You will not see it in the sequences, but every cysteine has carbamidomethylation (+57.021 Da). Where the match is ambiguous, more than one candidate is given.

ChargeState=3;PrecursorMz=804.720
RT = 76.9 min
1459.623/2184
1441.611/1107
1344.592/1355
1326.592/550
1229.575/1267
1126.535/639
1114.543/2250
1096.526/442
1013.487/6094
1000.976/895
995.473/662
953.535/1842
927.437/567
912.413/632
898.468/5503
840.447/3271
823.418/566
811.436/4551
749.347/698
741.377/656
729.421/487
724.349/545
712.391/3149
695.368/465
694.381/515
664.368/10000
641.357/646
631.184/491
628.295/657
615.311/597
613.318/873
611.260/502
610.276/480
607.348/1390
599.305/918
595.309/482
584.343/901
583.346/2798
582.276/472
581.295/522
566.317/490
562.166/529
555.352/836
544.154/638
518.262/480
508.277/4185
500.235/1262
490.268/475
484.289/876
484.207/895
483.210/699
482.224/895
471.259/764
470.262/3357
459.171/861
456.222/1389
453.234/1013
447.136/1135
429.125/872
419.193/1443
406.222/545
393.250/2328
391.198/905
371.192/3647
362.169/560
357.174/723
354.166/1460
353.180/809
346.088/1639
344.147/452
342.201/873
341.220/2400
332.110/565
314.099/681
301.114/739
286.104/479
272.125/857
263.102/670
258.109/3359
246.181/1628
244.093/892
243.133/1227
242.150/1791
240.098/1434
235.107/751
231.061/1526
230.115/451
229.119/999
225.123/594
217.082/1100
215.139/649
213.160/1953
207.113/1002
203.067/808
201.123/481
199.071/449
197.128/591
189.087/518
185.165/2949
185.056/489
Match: VLQELEQIDDDTDSFGVDFVK - very high, 99%
Chemical formula: C106H162N24O40
Calculated mass: 2411.1380 Da
Matched intensity: 80%
Backbone bonds with an ion: 18 of 20
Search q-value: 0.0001
Protein: Thioredoxin domain-containing protein (PSYICH_LOCUS13822, A0A9P0DBS1)
Measured neutral mass: 2411.138 Da
Identified fragments: internal-DS-H2O 185.056, a2 185.165, internal-DT-CO 189.087, y3 2+ 197.128, internal-DT-H2O 199.071, internal-ID-CO 201.123, internal-DS 203.067, internal-SF-CO 207.113, b2 213.160, internal-EL-CO 215.139, internal-DT 217.082, internal-EL-H2O 225.123, internal-ID 229.119, internal-QE-CO 230.115, internal-DD 231.061, internal-SF 235.107, internal-QE-H2O 240.098, internal-LQ 242.150, internal-EL 243.133, y2 246.181, internal-QE 258.109, internal-DF 263.102, internal-GVD 272.125, internal-DDT-H2O 314.099, internal-DDT 332.110, b3 341.220, internal-IDD 344.147, internal-DDD 346.088, internal-LQE-H2O 353.180, internal-VDF 362.169, internal-LQE 371.192, internal-SFGV 391.198, y3 393.250, y7 2+ 406.222, internal-FGVD 419.193, internal-DDDT 447.136, b4-NH3 453.234, internal-IDDD 459.171, b4 470.262, y4-H2O 490.268, internal-QELE 500.235, y4 508.277, a5 555.352, b5-NH3 566.317, b5 583.346, y5 607.348, y6 664.368, b6-H2O 694.381, b6-NH3 695.368, b6 712.391, y7 811.436, b7-NH3 823.418, b7 840.447, y8 898.468, b8 953.535, y9 1013.487, y10-H2O 1096.526, y10 1114.543, y11 1229.575, y12-H2O 1326.592, y12 1344.592, y13-H2O 1441.611, y13 1459.623

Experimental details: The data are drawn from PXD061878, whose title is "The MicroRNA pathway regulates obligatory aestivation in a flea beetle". The sample under study is from Psylliodes chrysocephalus. The sample: material: whole body, adult females (pool of 4). The proteins underwent trypsin digestion. MS2 spectra: HCD, acquired on Q Exactive.